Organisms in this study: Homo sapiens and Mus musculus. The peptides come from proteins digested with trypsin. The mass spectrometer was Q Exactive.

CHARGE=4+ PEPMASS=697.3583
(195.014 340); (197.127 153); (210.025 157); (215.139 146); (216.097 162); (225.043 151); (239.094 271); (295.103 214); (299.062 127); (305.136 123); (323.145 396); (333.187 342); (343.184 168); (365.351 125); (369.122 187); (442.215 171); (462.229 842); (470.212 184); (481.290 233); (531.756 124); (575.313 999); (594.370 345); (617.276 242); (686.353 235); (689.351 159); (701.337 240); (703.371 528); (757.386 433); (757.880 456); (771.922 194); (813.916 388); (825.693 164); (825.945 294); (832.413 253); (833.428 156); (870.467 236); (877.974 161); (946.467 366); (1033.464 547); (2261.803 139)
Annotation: internal LT-H2O (197.127), internal LT (215.139), internal TN (216.097), b3-H2O (305.136), b3 (323.145), y3 (333.187), y6-H2O^2+ (343.184), a4 (442.215), y4 (462.229), b4 (470.212), internal PRNI (481.290), y5 (575.313), internal PRNIL (594.370), b5 (617.276), y6 (703.371), b13^2+ (757.386), b13^2+ 13C (757.880), b14^2+ (813.916), y7 (832.413), b15^2+ (870.467), b9 (1033.464)
Proposed peptides:
- ANHFFTVTDPRNILLTNEQLESAR [99%]
Molecular formula: C122H192N36O39
Matched intensity: 66%
Precursor neutral mass: 2785.404 Da
Order not fixed by the main ion series: A1-H3, T6-D9, P10-I13, T16-N17, S22-R24